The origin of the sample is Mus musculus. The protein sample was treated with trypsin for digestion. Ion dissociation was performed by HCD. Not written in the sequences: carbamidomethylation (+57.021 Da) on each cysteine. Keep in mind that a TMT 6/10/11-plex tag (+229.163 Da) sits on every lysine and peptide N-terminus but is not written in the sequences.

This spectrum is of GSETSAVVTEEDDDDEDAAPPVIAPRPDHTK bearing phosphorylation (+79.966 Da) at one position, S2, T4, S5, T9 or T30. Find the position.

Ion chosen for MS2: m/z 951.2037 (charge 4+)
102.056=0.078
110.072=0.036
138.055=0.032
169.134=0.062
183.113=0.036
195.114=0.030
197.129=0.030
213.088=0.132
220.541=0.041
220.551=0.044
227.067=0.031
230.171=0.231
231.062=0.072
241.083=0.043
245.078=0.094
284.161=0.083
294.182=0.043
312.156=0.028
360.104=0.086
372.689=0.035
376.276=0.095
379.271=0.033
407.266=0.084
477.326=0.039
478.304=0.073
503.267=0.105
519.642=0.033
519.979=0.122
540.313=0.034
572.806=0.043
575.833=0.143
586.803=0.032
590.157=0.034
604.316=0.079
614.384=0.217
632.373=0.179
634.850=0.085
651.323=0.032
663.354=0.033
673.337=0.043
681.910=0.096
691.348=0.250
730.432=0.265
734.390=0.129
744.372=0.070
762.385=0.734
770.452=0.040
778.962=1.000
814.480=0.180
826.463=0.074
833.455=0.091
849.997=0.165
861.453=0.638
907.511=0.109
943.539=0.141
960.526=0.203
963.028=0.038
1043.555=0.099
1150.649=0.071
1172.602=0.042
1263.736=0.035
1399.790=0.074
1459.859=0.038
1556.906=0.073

So it is T9: GSETSAVVT[Phospho]EEDDDDEDAAPPVIAPRPDHTK. The fragment evidence, b5 at 691.348, b6 at 762.385 and b7 at 861.453, agrees with T9 but not with S5. The site that agrees with b5 at 691.348, b6 at 762.385 and b7 at 861.453 is T9 and not T4. b5 at 691.348, b6 at 762.385 and b7 at 861.453: consistent with T9, not with S2.

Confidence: 99%
Ion assignments: 778.96: y12^2 | 762.39: b6 | 861.45: b7 | 730.43: y11^2 | 691.35: b5 | 230.17: whole tag | 614.38: y3 | 960.53: b8 | 814.48: y13^2 | 632.37: y9^2 | 850.00: y14^2 | 575.83: y8^2 | 213.09: internal PD | 734.39: a6 | 907.51: y15^2 | 503.27: b3 | 1043.56: b9-98 | 681.91: y10^2 | 376.28: y1 | 245.08: internal ED | 833.46: a7 | 360.10: internal EDD | 407.27: internal PPVI | 604.32: b4 | 102.06: E immonium | 826.46: y5 | 1556.91: y12 | 478.30: internal PPVIA | 231.06: internal DD | 1150.65: y8 | 744.37: b6-18 | 169.13: internal PV-28 | 294.18: internal PPV | 673.34: b5-18 | 1172.60: b10-98 | 770.45: y12-17^2 | 477.33: y2 | 1459.86: y11 | 963.03: y16-18^2 | 110.07: H immonium | 1263.74: y9 | 540.31: y7^2 | 519.64: y12^3 | 663.35: a5 | 227.07: internal ED-18 | 195.11: internal PP | 197.13: internal PV